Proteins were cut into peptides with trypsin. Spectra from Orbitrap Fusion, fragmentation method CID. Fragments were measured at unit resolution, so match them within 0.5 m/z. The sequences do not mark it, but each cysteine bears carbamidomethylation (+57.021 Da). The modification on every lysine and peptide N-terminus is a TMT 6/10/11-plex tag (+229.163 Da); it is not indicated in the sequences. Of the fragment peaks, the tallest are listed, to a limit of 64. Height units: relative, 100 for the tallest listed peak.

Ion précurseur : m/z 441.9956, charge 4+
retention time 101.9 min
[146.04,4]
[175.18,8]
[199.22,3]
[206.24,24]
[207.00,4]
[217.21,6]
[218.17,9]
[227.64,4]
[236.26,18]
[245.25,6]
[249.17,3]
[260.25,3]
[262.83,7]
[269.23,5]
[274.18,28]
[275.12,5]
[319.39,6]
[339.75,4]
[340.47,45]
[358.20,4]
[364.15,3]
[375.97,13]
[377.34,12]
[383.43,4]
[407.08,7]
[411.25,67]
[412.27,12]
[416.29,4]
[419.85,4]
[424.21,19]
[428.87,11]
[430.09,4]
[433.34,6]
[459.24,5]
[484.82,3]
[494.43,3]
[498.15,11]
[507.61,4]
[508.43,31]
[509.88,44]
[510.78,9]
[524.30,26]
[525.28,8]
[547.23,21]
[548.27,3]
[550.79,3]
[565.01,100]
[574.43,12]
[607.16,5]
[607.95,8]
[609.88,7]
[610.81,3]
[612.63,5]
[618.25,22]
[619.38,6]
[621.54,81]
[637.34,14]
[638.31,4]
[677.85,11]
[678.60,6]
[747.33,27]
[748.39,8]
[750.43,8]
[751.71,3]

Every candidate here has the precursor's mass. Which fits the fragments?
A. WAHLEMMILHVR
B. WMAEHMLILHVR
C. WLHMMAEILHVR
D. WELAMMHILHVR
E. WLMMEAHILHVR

Option: B; peptide: WMAEHMLILHVR.

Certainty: almost certain
Interpreted peaks:
  175.18 y1+
  206.24 y3++
  274.18 y2+
  340.47 y8+++
  375.97 y6++
  411.25 y3+
  412.27 y3+ iso1
  416.29 b1+
  498.15 b10+++
  508.43 b6++
  509.88 y8++
  524.30 y4+
  525.28 y4+ iso1
  547.23 b2+
  548.27 b2+ iso1
  565.01 b7++
  574.43 y9++
  609.88 y10++
  618.25 b3+
  621.54 b8++
  637.34 y5+
  638.31 y5+ iso1
  677.85 b9++
  747.33 b4+
  748.39 b4+ iso1
  750.43 y6+